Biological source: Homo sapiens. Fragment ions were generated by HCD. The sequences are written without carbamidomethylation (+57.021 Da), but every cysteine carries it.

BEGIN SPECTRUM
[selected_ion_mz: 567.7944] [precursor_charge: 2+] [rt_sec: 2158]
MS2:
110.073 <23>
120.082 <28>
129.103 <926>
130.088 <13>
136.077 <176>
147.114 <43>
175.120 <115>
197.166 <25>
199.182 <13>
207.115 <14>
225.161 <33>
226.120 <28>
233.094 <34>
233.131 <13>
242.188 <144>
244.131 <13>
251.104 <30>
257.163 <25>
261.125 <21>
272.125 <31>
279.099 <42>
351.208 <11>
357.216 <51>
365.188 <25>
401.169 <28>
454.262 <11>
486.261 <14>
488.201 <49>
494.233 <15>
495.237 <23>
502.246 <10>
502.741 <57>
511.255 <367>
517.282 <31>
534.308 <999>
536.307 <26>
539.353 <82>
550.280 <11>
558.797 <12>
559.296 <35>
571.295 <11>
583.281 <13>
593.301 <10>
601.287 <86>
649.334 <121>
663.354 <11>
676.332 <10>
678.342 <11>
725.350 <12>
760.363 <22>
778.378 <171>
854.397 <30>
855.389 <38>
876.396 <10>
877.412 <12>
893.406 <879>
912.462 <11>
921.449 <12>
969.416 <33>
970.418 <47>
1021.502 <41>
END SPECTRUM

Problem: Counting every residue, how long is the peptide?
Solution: 9 residues.

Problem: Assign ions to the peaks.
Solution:
mz,ion
175.120,y1
534.308,y4
649.334,y5
778.378,y6
893.406,y7
1021.502,y8
511.255,y8++
242.188,b2
357.216,b3
486.261,b4
601.287,b5
257.163,y2-NH3
517.282,y4-NH3
760.363,y6-H2O
502.246,y8-H2O++
502.741,y8-NH3++
225.161,b2-NH3
583.281,b5-H2O
558.797,prec-H2O++
233.131,PY-CO internal
244.131,KD internal
261.125,PY internal
488.201,KDED internal
136.077,imm Y

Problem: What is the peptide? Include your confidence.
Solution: LKDEDPYVR
Reliability: 99%
Other candidates: nothing close

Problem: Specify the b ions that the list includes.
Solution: b2, b3, b4 and b5.